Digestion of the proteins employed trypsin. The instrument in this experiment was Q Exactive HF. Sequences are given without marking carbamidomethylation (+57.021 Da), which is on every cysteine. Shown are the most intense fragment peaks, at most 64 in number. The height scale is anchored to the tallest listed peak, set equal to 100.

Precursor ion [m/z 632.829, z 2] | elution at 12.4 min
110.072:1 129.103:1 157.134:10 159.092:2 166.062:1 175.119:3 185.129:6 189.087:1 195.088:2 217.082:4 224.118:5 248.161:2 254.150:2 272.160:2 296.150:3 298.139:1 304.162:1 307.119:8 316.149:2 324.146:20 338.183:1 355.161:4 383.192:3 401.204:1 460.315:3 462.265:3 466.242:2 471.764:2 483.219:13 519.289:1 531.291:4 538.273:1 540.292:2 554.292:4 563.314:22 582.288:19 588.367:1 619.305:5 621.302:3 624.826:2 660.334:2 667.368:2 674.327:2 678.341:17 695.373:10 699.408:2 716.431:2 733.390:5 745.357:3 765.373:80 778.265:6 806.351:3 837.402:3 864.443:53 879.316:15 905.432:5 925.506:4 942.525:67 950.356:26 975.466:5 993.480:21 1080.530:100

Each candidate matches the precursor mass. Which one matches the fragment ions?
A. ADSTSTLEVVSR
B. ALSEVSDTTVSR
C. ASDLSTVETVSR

Choice B (ALSEVSDTTVSR).

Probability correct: 90%
Peak annotations: a2 (157.134), y1 (175.119), b2 (185.129), internal-SE-CO (189.087), internal-SE (217.082), b3-H2O (254.150), b3 (272.160), internal-SEV-H2O (298.139), internal-SEV (316.149), y7 2+ (383.192), b4 (401.204), y4 (462.265), y5 (563.314), y6-H2O (660.334), y6 (678.341), y7 (765.373), y8 (864.443), y9-H2O (975.466), y9 (993.480)